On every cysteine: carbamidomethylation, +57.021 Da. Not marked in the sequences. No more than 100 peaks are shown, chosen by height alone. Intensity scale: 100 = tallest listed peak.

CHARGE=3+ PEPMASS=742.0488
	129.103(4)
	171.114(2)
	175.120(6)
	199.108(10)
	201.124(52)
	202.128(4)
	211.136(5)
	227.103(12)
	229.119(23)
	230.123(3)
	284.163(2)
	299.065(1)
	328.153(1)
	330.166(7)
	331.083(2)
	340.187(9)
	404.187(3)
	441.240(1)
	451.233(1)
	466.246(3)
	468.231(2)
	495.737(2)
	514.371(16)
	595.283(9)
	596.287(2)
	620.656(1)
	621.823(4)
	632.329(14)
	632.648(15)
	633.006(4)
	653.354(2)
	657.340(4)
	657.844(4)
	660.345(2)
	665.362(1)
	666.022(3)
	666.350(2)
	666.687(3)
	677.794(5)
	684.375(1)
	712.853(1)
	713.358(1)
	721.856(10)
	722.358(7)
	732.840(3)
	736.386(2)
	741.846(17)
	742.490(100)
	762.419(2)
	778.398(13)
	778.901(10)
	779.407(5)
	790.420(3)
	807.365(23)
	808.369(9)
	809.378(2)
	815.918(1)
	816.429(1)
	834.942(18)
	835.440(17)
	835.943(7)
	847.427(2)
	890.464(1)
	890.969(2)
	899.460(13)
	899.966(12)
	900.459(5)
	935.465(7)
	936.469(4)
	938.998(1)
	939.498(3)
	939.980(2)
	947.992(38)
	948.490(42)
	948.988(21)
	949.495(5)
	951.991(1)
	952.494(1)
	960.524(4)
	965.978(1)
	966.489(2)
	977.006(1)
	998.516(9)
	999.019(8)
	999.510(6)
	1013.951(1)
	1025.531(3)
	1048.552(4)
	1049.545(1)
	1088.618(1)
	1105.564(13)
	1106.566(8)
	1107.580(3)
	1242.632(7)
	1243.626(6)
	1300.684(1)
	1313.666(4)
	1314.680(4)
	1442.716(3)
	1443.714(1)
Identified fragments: 175.120 [y1+] | 466.246 [y3+] | 595.283 [y4+] | 807.365 [y6+] | 404.187 [y6++] | 935.465 [y7+] | 468.231 [y7++] | 1048.552 [y8+] | 1105.564 [y9+] | 1242.632 [y10+] | 621.823 [y10++] | 1313.666 [y11+] | 657.340 [y11++] | 1442.716 [y12+] | 721.856 [y12++] | 778.398 [y13++] | 834.942 [y14++] | 899.460 [y15++] | 947.992 [y16++] | 632.329 [y16+++] | 998.516 [y17++] | 229.119 [b2+] | 330.166 [b3+] | 1025.531 [b18++] | 712.853 [y12-H2O++] | 890.464 [y15-H2O++] | 890.969 [y15-NH3++] | 938.998 [y16-H2O++] | 201.124 [a2+] | 736.386 [precursor-NH3+++] | 171.114 [internal GL] | 199.108 [internal TP] | 227.103 [internal PE] | 328.153 [internal TPE] | 340.187 [internal PEL] | 441.240 [internal ITPE] | 451.233 [internal IEAH] | 653.354 [internal PELIEA] | 202.128 [a2+ isotope] | 230.123 [b2+ isotope] | 596.287 [y4+ isotope] | 657.844 [y11++ isotope] | 713.358 [y12-H2O++ isotope] | 722.358 [y12++ isotope] | 778.901 [y13++ isotope] | 779.407 [y13++ 2nd isotope] | 808.369 [y6+ isotope] | 809.378 [y6+ 2nd isotope] | 835.440 [y14++ isotope] | 835.943 [y14++ 2nd isotope] | 899.966 [y15++ isotope] | 936.469 [y7+ isotope] | 948.490 [y16++ isotope] | 948.988 [y16++ 2nd isotope] | 949.495 [y16++ 3rd isotope] | 999.019 [y17++ isotope] | 1106.566 [y9+ isotope] | 1243.626 [y10+ isotope] | 1314.680 [y11+ isotope] | 1443.714 [y12+ isotope]
First choice: DITPELIEAHGLKPDEYQR [high, 99%]
Mods: none; Molecular formula: C98H154N26O33; Precursor error: +3.3 ppm; Intensity explained: 69%; Cleavages seen: 15 of 18; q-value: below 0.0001; Organism: Brucella abortus; Observed mass: 2223.125 Da; Stretches of unproven order: D1-I2, P14-D15, Y17-Q18

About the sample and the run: The sample material stems from Brucella abortus. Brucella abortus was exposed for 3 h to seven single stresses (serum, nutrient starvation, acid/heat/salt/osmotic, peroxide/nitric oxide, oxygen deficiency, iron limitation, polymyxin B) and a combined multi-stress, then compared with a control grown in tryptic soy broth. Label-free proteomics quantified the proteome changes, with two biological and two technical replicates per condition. Conditions of this sample: strain: 104-M; material: cells. Proteolysis was carried out with trypsin. Measured on Q Exactive.